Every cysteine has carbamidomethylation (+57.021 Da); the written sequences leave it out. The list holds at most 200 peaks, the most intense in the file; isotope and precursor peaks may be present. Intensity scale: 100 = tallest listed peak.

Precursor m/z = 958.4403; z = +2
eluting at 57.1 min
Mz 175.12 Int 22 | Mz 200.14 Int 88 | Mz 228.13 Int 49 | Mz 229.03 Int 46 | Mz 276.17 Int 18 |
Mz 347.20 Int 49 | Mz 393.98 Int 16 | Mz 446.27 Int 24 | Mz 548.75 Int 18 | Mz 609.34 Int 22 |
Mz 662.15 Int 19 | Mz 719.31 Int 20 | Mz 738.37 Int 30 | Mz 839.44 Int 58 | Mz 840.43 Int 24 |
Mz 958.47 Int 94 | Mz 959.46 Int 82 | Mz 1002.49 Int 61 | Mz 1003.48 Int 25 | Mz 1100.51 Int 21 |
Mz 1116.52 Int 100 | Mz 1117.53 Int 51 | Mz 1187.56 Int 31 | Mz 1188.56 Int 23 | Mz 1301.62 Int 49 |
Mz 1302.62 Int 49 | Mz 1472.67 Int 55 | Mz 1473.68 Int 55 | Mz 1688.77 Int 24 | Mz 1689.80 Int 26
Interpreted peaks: 175.12 -> y1; 276.17 -> y2; 347.20 -> y3; 446.27 -> y4; 609.34 -> y5; 738.37 -> y6; 839.44 -> y7; 1002.49 -> y8; 1116.52 -> y9; 1187.56 -> y10; 1301.62 -> y11; 1472.67 -> y13; 1688.77 -> y15; 228.13 -> b2; 200.14 -> a2; 1117.53 -> y9+i; 1188.56 -> y10+i; 1302.62 -> y11+i
Rank 1: NLSEGNNANYTEYVATR (almost certain)
Modifications: none
Formula: C80H122N24O31
Calculated mass: 1914.8708 Da
Error: -2.5 ppm
Matched intensity: 64%
Bonds covered: 13 of 16
Source protein: Cyclin-dependent kinase-like 5 (CDKL5, O76039)
Location: 159-175
Observed mass: 1914.866 Da
Order taken from the database: N1-L2, S3-E4, G5-N6

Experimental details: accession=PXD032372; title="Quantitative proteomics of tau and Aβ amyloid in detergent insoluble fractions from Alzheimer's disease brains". The sample was taken from Homo sapiens. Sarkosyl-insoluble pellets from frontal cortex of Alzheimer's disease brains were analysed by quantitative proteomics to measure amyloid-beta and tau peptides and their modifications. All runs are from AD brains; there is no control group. Conditions of this sample: material: frontal cortex; clinical group: Alzheimer's disease. The proteins were cleaved with trypsin. Peptides were fragmented with HCD and the spectra were recorded on Orbitrap Eclipse.